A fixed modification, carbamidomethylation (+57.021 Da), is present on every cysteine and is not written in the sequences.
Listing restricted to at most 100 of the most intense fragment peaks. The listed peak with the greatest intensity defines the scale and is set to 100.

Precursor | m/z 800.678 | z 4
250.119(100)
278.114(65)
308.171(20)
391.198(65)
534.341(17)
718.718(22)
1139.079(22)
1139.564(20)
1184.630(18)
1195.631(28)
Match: NYIILGHLGVDTTTKEEWRGDSLAQALAK
How sure: uncertain
Precursor neutral mass: 3198.683 Da
Interpreted peaks: b2 (278.114); b3 (391.198); b11 (1195.631); a2 (250.119); internal LGH (308.171)

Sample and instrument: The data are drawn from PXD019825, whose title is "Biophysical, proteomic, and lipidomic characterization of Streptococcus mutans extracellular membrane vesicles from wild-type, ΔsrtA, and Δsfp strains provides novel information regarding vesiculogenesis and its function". Derived from Streptococcus mutans serotype C. Sample conditions: material: cytoplasmic membrane; medium: Terleckyj defined medium; genotype: sfp deletion. Digestion protease: trypsin. The mass spectrometer was Q Exactive HF.